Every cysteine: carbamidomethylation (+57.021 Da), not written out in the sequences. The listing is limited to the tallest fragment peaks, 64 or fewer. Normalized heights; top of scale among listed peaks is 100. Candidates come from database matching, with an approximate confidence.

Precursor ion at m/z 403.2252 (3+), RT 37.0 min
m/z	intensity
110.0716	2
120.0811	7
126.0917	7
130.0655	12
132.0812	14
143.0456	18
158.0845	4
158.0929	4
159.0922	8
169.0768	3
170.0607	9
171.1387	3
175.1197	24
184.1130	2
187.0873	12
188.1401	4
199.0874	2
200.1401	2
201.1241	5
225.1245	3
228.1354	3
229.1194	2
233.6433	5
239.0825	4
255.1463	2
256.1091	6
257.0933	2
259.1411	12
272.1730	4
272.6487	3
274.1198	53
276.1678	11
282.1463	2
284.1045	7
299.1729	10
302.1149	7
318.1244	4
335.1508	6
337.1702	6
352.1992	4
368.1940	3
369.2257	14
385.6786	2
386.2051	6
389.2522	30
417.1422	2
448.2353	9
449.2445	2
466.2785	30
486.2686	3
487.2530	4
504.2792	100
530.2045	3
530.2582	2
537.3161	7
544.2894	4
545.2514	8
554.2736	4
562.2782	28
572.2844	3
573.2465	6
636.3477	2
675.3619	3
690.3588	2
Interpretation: K(+42.01)QSWVAPPPR
How sure: 98%
PTMs: acetylation on K1
Calculated monoisotopic mass: 1206.6509 Da
Bond coverage: 8 of 9
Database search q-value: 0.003
Source protein: Dihydroxy-acid dehydratase, mitochondrial (ILV3, P39522)
Residues the ladder does not order: K1-Q2
Assigned peaks: imm. K(ac)-NH3 126.0917; y1-NH3 158.0929; imm. W 159.0922; y1 175.1197; y4++ 233.6433; y2-NH3 255.1463; y2 272.1730; b2-NH3 282.1463; b2 299.1729; y3-NH3 352.1992; b3-H2O 368.1940; y3 369.2257; b3 386.2051; y4 466.2785; y5 537.3161; a4 544.2894; b4-H2O 554.2736; b4 572.2844

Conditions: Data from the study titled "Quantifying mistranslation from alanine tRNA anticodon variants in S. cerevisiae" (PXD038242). The sample was sourced from Saccharomyces cerevisiae. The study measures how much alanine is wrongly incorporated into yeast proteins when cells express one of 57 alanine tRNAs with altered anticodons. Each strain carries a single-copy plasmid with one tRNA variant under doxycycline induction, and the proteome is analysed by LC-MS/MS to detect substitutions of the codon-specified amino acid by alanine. Experimental condition: material: cells; medium: medium lacking leucine and uracil. Digestion protease: trypsin. The measurements used Orbitrap Eclipse as the mass spectrometer and HCD for fragmentation.